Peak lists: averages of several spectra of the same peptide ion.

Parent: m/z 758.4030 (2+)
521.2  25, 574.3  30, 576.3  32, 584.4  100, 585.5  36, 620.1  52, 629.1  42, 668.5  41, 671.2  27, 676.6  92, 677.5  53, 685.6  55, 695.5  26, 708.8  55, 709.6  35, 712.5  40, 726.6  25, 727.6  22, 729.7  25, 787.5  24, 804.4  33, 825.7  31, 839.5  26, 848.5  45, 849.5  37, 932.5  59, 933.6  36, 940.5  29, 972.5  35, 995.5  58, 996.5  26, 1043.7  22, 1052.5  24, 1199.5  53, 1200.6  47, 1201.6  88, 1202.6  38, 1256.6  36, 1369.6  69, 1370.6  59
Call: NVMQAFLQPATPAK
How sure: confident, 99%
PTMs: none
Calculated monoisotopic mass: 1514.7915 Da
Backbone bonds with an ion: 6 of 13
From protein: Uncharacterized protein PB1A10.13 (SPAPB1A10.13, Q9HDX7)
Residues: 267-280
Taxon: Schizosaccharomyces pombe
Order not fixed by the main ion series: N1-Q4, F6-L7, P9-T11, P12-A13
Matched peaks: 584.4 is y6, 585.5 is y6 isotope, 712.5 is y7, 787.5 is b7-NH3, 804.4 is b7, 932.5 is b8, 933.6 is b8 isotope, 972.5 is y9, 1043.7 is y10, 1201.6 is b11, 1202.6 is b11 isotope, 1369.6 is b13, 1370.6 is b13 isotope

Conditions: The sample was obtained from Schizosaccharomyces pombe. Peptides were fragmented with CID. The fragment scans are low resolution (about ±0.5 m/z).